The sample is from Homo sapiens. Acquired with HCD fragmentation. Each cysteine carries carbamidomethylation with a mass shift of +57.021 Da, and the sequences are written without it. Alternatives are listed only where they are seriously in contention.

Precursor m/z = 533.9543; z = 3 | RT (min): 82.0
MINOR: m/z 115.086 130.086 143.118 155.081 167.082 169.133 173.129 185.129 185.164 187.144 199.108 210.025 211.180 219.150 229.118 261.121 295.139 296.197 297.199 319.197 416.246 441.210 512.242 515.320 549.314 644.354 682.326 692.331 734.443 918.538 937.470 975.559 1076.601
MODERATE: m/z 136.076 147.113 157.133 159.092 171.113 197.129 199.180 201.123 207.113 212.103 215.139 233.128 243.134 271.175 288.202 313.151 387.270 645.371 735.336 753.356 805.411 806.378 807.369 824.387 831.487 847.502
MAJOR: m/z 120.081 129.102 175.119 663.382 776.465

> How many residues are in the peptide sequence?
16 residues long.

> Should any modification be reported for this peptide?
No, nothing to report.

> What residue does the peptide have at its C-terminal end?
R, arginine.

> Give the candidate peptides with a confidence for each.
GGPTPNTGAALEFVLR
Posterior probability: 0.99

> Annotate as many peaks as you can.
{"y1": 175.12, "y2": 288.20, "y3": 387.27, "y5": 663.38, "y6": 776.47, "y7": 847.50, "y8": 918.54, "y9": 975.56, "y10": 1076.60, "y12++": 644.35, "b3": 212.10, "b4": 313.15, "b9": 753.36, "b10": 824.39, "b11": 937.47, "y2-NH3": 271.18, "y5-H2O": 645.37, "b4-H2O": 295.14, "b9-H2O": 735.34, "b10-H2O": 806.38, "b10-NH3": 807.37, "GP internal": 155.08, "AL-CO internal": 157.13, "PT-CO internal": 171.11, "AL internal": 185.13, "PT internal": 199.11, "LE-CO internal": 215.14, "LE internal": 243.13, "PNTGA internal": 441.21, "PNTGAA internal": 512.24, "imm(F)": 120.08}

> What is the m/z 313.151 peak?
The ion b4 accounts for m/z 313.151: the first 4 residues (GGPT), charge 1+.

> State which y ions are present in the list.
y1, y2, y3, y5, y6, y7, y8, y9, y10 and y12.